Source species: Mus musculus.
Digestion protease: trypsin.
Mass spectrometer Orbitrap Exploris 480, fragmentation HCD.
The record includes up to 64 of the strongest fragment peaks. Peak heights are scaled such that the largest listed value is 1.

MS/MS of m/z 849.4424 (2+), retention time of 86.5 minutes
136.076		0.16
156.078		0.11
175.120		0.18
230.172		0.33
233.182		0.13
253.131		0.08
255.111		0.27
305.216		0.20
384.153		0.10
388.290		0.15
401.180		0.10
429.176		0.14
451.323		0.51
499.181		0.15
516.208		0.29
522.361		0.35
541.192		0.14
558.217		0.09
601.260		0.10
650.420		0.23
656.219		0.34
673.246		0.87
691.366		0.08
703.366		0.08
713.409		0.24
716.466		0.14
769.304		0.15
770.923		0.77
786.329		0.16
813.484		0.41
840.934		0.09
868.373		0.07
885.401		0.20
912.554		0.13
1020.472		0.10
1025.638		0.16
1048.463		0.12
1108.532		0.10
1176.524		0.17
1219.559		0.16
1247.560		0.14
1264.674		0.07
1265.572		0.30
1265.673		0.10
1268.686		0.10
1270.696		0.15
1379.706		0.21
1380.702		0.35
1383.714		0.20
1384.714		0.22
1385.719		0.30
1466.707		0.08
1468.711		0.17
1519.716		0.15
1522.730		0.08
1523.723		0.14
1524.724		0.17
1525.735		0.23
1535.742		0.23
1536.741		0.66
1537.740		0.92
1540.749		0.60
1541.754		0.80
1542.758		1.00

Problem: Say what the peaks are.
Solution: 451.323 [y1 +K(+304.21)], 522.361 [y2 +A], 650.420 [y3 +Q], 813.484 [y4 +Y], 912.554 [y5 +V], 1025.638 [y6 +L], 713.409 [y9^2 +RED], 770.923 [y10^2 +D], 429.176 [b3 +(+42.01)-DDR], 558.217 [b4 +E], 673.246 [b5 +D], 786.329 [b6 +L], 885.401 [b7 +V], 1048.463 [b8 +Y], 1176.524 [b9 +Q], 1247.560 [b10 +A], 541.192 [b4-NH3], 656.219 [b5-NH3], 769.304 [b6-NH3], 868.373 [b7-NH3], 401.180 [a3], 1020.472 [a8], 1219.559 [a10], 840.934 [parent-NH3^2], 516.208 [internal DRED], 136.076 [imm(Y)], 305.216 [tag ion]

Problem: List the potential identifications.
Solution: (+42.01)-DDREDLVYQAK(+304.21)
Probability correct: 99%
Close rivals: none found